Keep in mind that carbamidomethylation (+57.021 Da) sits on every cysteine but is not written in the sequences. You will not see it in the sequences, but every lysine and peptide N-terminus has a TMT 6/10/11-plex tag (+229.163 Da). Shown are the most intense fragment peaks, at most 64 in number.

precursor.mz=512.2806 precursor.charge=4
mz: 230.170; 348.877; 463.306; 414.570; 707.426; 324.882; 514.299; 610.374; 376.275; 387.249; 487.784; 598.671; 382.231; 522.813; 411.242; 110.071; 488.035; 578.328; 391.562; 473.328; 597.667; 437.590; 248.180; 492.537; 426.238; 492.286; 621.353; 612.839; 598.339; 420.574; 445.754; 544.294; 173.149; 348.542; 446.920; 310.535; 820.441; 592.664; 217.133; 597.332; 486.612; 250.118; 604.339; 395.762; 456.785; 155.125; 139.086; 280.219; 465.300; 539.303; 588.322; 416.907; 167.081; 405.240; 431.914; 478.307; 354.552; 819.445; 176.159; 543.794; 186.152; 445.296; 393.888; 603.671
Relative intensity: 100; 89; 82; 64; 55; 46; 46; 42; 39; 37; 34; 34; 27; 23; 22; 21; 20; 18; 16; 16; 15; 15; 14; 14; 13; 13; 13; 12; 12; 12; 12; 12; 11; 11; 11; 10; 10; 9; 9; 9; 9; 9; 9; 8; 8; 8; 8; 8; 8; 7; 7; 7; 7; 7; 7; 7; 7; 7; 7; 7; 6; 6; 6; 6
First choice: KADRDQS(ph)PFSK
Est. probability: 0.99
Chemical formula: C78[13C]12H148N20[15N]3O28P
Theoretical neutral mass: 2045.0915 Da
Precursor error: +0.9 ppm
Matched intensity: 53%
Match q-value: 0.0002
From protein: Peptidyl-prolyl cis-trans isomerase G (PPIG, Q13427)
Organism: Homo sapiens
Observed mass: 2045.093 Da
Labelled peaks: 230.170 [whole tag]; 310.535 [b4+++]; 348.877 [b5+++]; 376.275 [y1]; 387.249 [b3++]; 391.562 [b6+++]; 445.296 [y2-H2O]; 456.785 [b4-NH3++]; 463.306 [y2]; 465.300 [b4++]; 487.784 [p-H3PO4++++]; 488.035 [p-H3PO4++++ iso1]; 514.299 [b5-NH3++]; 522.813 [b5++]; 578.328 [b6-NH3++]; 588.322 [y8-H3PO4++]; 610.374 [y3]; 621.353 [b7-H3PO4++]; 707.426 [y4]

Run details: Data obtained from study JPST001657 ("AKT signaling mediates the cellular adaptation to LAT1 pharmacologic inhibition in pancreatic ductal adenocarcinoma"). The sample was taken from Homo sapiens. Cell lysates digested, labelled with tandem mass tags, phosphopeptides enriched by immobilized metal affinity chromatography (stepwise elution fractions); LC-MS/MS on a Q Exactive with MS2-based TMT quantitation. Protease: trypsin. Data acquired on Q Exactive.